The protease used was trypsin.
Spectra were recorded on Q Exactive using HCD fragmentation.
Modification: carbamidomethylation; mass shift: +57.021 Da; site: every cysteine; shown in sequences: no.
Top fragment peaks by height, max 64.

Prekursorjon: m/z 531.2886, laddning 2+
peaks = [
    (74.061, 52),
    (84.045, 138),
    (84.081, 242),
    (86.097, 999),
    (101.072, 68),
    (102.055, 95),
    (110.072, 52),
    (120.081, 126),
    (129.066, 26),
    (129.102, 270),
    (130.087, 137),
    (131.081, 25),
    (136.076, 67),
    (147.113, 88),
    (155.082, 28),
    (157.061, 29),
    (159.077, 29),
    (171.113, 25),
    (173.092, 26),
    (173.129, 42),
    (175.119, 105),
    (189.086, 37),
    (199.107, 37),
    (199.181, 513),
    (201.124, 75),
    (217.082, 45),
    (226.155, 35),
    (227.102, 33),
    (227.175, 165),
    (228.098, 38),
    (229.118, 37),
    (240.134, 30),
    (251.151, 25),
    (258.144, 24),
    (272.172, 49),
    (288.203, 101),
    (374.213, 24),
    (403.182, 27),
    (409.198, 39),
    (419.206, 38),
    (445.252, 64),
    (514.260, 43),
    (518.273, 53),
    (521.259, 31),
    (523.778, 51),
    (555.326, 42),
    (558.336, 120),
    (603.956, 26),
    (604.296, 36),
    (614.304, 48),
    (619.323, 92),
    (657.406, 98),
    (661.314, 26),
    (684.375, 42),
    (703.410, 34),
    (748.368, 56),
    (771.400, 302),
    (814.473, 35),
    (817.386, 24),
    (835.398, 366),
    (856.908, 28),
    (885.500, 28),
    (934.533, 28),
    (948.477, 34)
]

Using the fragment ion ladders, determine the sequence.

Charge 2+ and m/z 531.2886 put the neutral mass of the precursor at 1060.563 Da.

Reading the y ions from the C-terminus, with water plus a proton (19.018) as the start:
y1 175.119: +156.101 = R
y2 272.172: +97.053 = P
y3 419.206: +147.034 = M(+15.99)
y4 518.273: +99.067 = V
y5 619.323: +101.050 = T
y6 748.368: +129.045 = E
y7 835.398: +87.030 = S
y8 948.477: +113.079 = L/I
MH+ exceeds the last y ion by 113.09, corresponding to L/I

Peptide matched to the spectrum: LLSETVM(+15.99)PR, computed mass 1060.559 Da. These steps cannot tell L from I.

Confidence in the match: firm
What each peak is: {"86.097": "immonium L/I", "199.181": "a2", "835.398": "y7", "771.400": "y7-CH4SO", "227.175": "b2", "84.045": "immonium E-H2O", "175.119": "y1", "102.055": "immonium E", "619.323": "y5", "201.124": "internal-LS", "748.368": "y6", "518.273": "y4", "74.061": "immonium T", "272.172": "y2", "217.082": "internal-SE", "173.129": "internal-LS-CO", "555.326": "y5-CH4SO", "409.198": "y7-H2O++", "419.206": "y3", "189.086": "internal-SE-CO", "948.477": "y8", "817.386": "y7-H2O"}